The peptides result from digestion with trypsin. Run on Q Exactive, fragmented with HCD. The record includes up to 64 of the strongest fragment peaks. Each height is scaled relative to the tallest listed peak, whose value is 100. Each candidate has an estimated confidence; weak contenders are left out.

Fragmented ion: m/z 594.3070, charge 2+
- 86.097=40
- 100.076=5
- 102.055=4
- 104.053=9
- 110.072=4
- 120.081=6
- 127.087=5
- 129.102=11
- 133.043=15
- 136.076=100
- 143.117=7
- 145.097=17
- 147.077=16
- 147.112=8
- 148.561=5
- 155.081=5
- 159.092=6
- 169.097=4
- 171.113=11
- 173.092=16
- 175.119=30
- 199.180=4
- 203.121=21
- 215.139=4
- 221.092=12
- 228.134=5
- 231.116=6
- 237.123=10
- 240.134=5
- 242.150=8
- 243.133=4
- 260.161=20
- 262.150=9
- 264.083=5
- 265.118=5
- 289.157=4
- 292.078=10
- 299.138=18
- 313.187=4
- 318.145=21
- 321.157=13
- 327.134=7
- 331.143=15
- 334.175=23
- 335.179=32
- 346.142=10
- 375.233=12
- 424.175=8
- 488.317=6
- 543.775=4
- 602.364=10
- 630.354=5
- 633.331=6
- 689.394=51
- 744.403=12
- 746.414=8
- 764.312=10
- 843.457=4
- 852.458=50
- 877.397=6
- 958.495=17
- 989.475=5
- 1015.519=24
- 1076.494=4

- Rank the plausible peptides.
  ATYYSNILSR (confidence 99%)

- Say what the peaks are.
  y1 (175.119) | y2 (262.150) | y3 (375.233) | y4 (488.317) | y5 (602.364) | y6 (689.394) | y7 (852.458) | y8 (1015.519) | b2 (173.092) | b2-H2O (155.081) | b3-H2O (318.145) | a2 (145.097) | int. NI (228.134) | int. TY-CO (237.123) | int. TY (265.118) | int. YY-CO (299.138) | int. YY (327.134) | L/I immonium (86.097) | Y immonium (136.076)

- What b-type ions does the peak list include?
  b2.

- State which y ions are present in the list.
  y1, y2, y3, y4, y5, y6, y7 and y8.

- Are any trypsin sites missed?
  No site was missed.

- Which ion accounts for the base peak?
  At m/z 136.076: Y immonium, corresponding to the immonium ion of tyrosine.